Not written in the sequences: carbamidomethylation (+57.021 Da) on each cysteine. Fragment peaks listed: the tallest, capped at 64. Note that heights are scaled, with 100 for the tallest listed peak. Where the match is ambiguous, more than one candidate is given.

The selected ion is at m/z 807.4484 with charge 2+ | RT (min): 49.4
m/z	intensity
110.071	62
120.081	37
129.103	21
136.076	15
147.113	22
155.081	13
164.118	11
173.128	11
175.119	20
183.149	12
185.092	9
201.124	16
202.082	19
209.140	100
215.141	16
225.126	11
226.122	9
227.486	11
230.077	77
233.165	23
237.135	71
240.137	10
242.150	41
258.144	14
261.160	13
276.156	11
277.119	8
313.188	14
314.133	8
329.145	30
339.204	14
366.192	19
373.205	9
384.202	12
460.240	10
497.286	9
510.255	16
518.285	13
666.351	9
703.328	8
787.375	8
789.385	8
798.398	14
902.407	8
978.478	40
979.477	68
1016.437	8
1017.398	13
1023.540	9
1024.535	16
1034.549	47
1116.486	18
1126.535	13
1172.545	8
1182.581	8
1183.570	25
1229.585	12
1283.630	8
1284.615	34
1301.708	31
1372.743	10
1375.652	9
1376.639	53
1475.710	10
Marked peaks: 129.103 is y1-H2O; 136.076 is immonium Y; 147.113 is y1; 225.126 is b2-NH3; 242.150 is b2; 313.188 is b3; 1034.549 is y9; 1301.708 is y12; 1372.743 is y13
Candidate: LQAPGIPLQLAYDSK 0.90
Molecular formula: C74H120N18O22; Monoisotopic mass: 1612.8825 Da; Matched intensity: 16%; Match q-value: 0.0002; Protein: Endoglin (ENG, A0AAF6DM78); Order not shown by the fragments: L1-Q2, P4-I6, P7-S14

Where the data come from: The specimen is from Bos taurus. Recorded for this sample: strain: Holstein; material: rumen epithelium. The digestion used trypsin. Instrument: Q Exactive HF (fragmentation by HCD).